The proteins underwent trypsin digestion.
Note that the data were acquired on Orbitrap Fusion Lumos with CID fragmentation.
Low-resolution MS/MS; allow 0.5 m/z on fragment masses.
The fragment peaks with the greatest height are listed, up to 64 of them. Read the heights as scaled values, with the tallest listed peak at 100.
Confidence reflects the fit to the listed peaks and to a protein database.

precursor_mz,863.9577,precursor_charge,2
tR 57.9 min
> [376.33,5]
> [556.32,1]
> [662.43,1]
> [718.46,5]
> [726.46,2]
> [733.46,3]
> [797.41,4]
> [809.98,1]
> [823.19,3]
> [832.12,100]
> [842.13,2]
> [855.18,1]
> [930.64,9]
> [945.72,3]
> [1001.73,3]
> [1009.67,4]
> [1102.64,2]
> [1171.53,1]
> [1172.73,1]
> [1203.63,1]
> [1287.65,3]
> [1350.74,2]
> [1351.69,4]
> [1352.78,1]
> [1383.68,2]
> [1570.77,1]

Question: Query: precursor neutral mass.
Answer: It comes to 1725.901 Da, via (m/z − 1.00728) × 2.

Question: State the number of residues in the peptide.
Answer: It has 11 residues.

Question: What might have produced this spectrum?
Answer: [+229.1629]-M[+15.9949]FTTAPDQVDK[+229.1629] - 0.99

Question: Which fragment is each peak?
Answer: 376.33 -> y1+; 718.46 -> y4+; 726.46 -> b4+; 797.41 -> b5+; 930.64 -> y6+; 1001.73 -> y7+; 1009.67 -> b7+; 1102.64 -> y8+; 1203.63 -> y9+; 1350.74 -> y10+; 1351.69 -> b10+; 1352.78 -> b10+ isotope